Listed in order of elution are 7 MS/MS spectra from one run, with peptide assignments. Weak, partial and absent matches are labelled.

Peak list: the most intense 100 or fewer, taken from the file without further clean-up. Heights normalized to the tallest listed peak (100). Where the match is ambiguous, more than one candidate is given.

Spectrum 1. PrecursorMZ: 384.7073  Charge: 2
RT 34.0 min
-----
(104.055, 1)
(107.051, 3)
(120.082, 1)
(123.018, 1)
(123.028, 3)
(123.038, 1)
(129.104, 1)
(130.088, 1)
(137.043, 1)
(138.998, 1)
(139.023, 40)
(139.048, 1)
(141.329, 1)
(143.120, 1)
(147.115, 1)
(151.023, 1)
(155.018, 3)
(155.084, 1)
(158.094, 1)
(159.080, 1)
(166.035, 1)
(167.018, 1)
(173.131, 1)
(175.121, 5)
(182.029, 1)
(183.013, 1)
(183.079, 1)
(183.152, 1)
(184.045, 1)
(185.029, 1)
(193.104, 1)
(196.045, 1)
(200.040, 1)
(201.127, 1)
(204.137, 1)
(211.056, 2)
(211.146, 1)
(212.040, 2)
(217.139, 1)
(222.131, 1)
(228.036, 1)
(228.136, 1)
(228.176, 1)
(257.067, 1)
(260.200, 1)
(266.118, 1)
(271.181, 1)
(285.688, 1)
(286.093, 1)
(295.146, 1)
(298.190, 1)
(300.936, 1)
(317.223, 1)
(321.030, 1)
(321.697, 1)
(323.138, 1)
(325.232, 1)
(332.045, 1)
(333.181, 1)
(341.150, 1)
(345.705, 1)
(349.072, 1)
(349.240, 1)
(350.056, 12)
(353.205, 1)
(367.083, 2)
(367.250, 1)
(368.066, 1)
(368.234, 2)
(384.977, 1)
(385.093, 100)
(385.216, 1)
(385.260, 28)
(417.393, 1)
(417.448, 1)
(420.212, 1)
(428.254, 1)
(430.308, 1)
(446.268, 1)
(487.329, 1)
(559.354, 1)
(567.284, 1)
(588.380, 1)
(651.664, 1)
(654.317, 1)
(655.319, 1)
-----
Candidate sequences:
  LSFSEGK picked at isotope +1 [very low, 30%]
  something else [medium, 70%]
Fragment assignments: 147.115 [y1] | 654.317 [y6] | 130.088 [y1-NH3] | 204.137 [y2] | 120.082 [immonium F] | 173.131 [a2] | 567.284 [y5] | 420.212 [y4] | 655.319 [y6 13C] | 333.181 [y3] | 201.127 [b2]

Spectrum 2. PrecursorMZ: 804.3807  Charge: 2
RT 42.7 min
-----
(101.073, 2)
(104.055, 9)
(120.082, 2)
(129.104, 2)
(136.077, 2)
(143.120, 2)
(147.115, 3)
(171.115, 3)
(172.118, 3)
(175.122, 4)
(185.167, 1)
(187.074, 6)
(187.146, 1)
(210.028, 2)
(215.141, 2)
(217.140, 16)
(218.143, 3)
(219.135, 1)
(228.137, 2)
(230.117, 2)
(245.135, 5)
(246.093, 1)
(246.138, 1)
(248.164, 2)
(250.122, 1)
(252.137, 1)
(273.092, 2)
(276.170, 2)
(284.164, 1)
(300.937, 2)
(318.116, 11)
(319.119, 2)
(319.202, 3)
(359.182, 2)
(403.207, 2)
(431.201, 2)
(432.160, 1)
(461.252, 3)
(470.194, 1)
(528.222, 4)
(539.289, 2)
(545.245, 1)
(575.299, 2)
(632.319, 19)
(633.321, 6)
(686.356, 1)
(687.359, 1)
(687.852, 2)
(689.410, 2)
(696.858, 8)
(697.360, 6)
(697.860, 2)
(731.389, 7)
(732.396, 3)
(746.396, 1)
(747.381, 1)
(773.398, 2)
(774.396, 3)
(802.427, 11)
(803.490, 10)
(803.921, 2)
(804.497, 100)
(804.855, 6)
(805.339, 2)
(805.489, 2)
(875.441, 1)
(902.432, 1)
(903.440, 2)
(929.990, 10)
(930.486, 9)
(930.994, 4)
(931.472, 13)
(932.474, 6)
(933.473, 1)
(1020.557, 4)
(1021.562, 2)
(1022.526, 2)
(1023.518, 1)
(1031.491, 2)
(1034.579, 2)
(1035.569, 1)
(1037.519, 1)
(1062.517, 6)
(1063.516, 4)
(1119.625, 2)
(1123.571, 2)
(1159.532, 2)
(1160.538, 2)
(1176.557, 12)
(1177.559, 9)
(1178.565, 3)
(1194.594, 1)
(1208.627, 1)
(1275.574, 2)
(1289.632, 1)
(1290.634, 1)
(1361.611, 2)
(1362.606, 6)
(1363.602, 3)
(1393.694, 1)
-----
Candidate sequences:
  GEMINMEAVGNGQTR picked at isotope +1 [high, 99%]
Protein's organism: Leuconostoc gelidum | Order not fixed by the main ion series: G1-E2, G12-Q13
Fragment assignments: 632.319 [y6] | 217.140 [int. MI-CO] | 931.472 [y9] | 1176.557 [y11] | 802.427 [y8] | 318.116 [b3] | 104.055 [immonium M] | 1177.559 [y11 13C] | 731.389 [y7] | 1062.517 [y10] | 187.074 [b2] | 932.474 [y9 13C] | 633.321 [y6 13C] | 245.135 [int. MI] | 1063.516 [y10 13C] | 528.222 [b5-NH3] | 175.122 [y1] | 171.115 [int. AV] | 218.143 [int. MI-CO 13C] | 732.396 [y7 13C] | 1178.565 [y11 13C2] | 461.252 [y4] | 1160.538 [y11-NH3 13C] | 1159.532 [y11-NH3] | 575.299 [y5] | 431.201 [b4] | 359.182 [int. MIN] | 319.119 [b3 13C] | 276.170 [y2] | 230.117 [int. QT] | 403.207 [a4] | 143.120 [int. AV-CO] | 101.073 [immonium Q] | 228.137 [int. IN] | 1289.632 [y12] | 246.093 [int. NM] | 933.473 [y9 13C2] | 545.245 [b5] | 1290.634 [y12 13C] | 246.138 [int. MI 13C]

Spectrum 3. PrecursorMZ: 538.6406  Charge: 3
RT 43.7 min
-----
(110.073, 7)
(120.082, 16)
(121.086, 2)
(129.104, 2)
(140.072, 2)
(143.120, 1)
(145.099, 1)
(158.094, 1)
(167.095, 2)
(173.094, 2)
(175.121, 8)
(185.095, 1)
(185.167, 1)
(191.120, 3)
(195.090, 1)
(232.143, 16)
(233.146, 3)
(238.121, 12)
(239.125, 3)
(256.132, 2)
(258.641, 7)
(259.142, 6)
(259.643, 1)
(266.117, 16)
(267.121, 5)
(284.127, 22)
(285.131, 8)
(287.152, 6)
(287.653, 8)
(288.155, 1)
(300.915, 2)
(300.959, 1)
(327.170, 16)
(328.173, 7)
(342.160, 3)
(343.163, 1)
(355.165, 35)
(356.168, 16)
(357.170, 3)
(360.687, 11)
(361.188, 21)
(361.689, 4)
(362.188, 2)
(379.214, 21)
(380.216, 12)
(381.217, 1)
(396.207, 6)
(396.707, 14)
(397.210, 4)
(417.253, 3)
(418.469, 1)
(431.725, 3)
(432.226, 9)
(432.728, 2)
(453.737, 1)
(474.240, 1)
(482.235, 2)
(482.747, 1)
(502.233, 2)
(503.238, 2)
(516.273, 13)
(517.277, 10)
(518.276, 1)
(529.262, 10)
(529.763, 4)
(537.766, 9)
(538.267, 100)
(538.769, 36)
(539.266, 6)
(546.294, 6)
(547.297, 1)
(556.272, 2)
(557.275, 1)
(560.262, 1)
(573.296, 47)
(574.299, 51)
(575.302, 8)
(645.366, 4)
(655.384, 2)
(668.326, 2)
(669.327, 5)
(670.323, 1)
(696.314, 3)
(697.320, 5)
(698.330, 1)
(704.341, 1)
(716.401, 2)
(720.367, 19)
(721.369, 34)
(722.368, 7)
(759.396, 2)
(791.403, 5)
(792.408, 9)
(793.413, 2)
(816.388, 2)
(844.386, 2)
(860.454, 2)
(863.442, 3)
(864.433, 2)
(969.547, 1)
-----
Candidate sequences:
  KIQIN[+0.9840]GVGSAVEIER [fairly high, 85%]
  something else [very low, 15%]
Order not fixed by the main ion series: K1-G6, G8-S9, I13-E14
Fragment assignments: 529.262 [y4-NH3] | 175.121 [y1] | 546.294 [y4] | 645.366 [y5] | 417.253 [y3] | 716.401 [y6] | 860.454 [y8] | 655.384 [b6] | 547.297 [y4 13C] | 158.094 [y1-NH3] | 969.547 [b10]

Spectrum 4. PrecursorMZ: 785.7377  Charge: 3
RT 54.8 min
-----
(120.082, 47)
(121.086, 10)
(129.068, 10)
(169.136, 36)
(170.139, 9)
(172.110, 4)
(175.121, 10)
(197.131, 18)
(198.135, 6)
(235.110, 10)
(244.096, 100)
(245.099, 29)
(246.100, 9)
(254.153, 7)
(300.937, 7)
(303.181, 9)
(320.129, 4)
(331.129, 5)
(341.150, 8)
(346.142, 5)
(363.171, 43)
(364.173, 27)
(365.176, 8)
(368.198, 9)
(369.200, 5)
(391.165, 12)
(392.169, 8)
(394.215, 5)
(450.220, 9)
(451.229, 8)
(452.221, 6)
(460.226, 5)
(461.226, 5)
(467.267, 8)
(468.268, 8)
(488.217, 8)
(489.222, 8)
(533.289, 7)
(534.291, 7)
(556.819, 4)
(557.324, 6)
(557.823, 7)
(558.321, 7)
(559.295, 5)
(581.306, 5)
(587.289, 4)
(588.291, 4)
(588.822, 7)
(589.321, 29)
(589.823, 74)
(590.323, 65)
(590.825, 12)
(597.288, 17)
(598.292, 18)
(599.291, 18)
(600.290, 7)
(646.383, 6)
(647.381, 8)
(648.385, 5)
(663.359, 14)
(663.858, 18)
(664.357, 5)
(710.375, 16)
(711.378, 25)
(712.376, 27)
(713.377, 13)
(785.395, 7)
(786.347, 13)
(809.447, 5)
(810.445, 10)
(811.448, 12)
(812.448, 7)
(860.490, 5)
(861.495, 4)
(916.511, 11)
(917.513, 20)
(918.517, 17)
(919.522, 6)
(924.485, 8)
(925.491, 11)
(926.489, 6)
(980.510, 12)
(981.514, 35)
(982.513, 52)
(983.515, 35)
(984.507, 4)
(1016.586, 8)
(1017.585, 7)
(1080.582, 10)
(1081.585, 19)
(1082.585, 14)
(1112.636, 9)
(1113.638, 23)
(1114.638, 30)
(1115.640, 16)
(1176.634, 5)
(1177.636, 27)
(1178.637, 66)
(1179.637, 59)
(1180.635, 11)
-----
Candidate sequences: unknown

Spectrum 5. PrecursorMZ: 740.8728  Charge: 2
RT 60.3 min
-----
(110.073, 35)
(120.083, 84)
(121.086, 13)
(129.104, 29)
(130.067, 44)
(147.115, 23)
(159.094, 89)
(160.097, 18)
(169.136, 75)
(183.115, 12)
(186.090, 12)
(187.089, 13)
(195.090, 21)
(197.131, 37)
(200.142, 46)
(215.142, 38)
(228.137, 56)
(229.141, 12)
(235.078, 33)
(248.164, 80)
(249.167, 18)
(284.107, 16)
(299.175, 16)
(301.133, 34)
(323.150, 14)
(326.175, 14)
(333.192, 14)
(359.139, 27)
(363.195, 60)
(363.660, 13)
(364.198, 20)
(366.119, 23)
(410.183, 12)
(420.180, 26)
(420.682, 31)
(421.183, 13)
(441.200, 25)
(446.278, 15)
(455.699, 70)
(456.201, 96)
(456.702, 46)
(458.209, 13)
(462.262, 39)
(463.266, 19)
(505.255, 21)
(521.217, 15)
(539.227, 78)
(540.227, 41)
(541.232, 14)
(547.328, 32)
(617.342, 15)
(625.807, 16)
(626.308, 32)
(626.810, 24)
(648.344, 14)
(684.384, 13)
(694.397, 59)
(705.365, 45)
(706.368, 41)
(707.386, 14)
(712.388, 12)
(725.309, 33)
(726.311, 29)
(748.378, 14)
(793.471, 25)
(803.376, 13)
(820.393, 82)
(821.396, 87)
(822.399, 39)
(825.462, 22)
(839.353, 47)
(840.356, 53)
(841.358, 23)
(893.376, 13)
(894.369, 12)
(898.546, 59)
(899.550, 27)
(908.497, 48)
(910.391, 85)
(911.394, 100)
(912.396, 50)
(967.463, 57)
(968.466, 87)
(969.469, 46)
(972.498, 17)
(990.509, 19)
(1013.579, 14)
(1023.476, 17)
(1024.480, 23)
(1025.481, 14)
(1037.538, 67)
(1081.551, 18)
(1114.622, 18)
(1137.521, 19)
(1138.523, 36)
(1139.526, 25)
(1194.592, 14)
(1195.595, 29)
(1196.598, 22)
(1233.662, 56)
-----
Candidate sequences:
  M[+15.9949]SMTDPIADLLTR picked at isotope +1 [medium, 65%]
  MSM[+15.9949]TDPIADLLTR picked at isotope +1 [very low, 10%]
  something else [very low, 25%]
The fragments leave the site open.
Fragment assignments for the leading candidate: 898.546 [y8] | 235.078 [b2] | 899.550 [y8 13C] | 366.119 [b3] | 1114.622 [y10] | 1013.579 [y9]

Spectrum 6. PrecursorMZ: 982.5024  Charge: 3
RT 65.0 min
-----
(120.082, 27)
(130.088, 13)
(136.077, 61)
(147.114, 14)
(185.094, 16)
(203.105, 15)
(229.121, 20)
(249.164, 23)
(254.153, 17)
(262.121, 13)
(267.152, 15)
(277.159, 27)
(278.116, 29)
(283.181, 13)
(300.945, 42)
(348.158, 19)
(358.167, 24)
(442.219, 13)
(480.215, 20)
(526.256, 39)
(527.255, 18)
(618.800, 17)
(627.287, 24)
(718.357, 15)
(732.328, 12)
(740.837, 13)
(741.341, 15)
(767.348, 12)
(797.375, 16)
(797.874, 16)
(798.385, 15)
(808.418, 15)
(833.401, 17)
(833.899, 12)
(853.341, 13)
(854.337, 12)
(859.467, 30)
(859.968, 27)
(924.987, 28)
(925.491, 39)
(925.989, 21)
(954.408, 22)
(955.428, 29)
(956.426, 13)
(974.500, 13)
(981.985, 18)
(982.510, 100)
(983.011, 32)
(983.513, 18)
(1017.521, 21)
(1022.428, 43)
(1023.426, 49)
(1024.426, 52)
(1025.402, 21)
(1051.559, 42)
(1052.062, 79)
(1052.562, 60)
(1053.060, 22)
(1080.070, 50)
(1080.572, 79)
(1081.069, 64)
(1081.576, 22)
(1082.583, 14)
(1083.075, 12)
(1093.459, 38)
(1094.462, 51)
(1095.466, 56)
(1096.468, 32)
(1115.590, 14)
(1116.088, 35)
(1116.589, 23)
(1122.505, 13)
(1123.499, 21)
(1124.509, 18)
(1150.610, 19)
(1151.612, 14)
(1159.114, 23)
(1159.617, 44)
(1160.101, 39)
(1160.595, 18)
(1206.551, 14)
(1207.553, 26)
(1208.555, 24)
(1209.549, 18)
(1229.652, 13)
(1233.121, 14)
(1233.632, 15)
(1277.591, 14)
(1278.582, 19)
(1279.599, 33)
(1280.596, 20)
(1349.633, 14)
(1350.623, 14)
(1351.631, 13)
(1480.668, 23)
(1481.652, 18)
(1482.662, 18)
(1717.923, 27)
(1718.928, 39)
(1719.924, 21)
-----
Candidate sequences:
  TTYNFSAGPGVMPEEVITQIKQEFEK picked at isotope +2 [high, 99%]
Order not fixed by the main ion series: Y3-N4, P9-V11, P13-E25
Fragment assignments: 1052.062 [y18^2 13C] | 1080.572 [y19^2 13C] | 1081.069 [y19^2 13C2] | 136.077 [immonium Y] | 1052.562 [y18^2 13C2] | 1080.070 [y19^2] | 1159.617 [y21^2 13C] | 1051.559 [y18^2] | 925.491 [y15^2 13C] | 1718.928 [y14 13C] | 1116.088 [y20^2 13C] | 859.467 [y14^2] | 924.987 [y15^2] | 1717.923 [y14] | 120.082 [immonium F] | 859.968 [y14^2 13C] | 627.287 [b5] | 358.167 [int. EEV] | 1116.589 [y20^2 13C2] | 1159.114 [y21^2] | 1081.576 [y19^2 13C3] | 1053.060 [y18^2 13C3] | 925.989 [y15^2 13C2] | 1719.924 [y14 13C2] | 480.215 [b4] | 348.158 [b3-H2O] | 254.153 [int. PGV] | 185.094 [b2-H2O] | 203.105 [b2] | 1115.590 [y20^2] | 147.114 [y1] | 130.088 [y1-NH3] | 767.348 [b7-H2O]

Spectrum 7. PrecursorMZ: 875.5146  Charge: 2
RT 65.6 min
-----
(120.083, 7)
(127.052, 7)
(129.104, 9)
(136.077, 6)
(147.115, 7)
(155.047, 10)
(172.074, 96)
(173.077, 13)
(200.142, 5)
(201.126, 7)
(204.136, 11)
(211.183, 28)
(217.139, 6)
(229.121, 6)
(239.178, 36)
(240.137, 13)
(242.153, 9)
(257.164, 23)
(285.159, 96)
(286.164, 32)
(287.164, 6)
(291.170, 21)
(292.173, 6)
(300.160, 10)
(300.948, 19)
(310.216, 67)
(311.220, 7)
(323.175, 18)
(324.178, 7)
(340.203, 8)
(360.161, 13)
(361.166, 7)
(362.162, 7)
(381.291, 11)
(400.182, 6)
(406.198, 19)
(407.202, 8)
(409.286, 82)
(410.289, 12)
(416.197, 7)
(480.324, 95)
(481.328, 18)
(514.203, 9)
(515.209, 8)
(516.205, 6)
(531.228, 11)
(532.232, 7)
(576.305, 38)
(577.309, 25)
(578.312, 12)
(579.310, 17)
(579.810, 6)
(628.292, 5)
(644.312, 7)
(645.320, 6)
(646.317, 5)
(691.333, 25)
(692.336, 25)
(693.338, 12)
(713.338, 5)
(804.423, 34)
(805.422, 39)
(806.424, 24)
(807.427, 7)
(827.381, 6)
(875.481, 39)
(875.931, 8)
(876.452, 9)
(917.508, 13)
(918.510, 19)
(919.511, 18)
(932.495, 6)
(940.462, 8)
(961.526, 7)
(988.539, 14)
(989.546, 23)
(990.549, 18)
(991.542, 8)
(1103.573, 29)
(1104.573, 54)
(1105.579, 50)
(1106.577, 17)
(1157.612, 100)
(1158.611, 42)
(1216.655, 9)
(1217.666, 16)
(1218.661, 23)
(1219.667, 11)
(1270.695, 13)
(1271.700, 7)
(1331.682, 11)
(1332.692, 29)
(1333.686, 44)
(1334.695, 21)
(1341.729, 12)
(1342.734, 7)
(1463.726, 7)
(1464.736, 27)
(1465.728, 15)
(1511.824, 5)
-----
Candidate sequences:
  [+26.0157]-LVAVALPQGDMALNIAK [fairly high, 90%]
Order not fixed by the main ion series: L1-V2, P7-Q8, G9-A16
Fragment assignments: 1157.612 [y11] | 480.324 [b5] | 409.286 [b4] | 310.216 [b3] | 1158.611 [y11 13C] | 239.178 [b2] | 211.183 [a2] | 481.328 [b5 13C] | 579.310 [y11^2] | 1270.695 [y12] | 410.289 [b4 13C] | 1341.729 [y13] | 381.291 [a4] | 242.153 [int. AVA] | 129.104 [y1-H2O] | 1271.700 [y12 13C] | 1342.734 [y13 13C] | 311.220 [b3 13C] | 147.115 [y1] | 201.126 [y2-NH3] | 932.495 [y9] | 579.810 [y11^2 13C] | 200.142 [y2-H2O]

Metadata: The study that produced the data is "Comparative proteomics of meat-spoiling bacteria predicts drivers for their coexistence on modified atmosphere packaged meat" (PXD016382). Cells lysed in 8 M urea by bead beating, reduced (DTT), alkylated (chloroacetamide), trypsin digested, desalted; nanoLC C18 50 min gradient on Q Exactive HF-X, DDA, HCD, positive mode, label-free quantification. Recorded for this sample: material: bacterial cells; medium: meat simulation medium; time: exponential growth phase. The digesting enzyme was trypsin. Instrument: Q Exactive HF-X (fragmentation by HCD).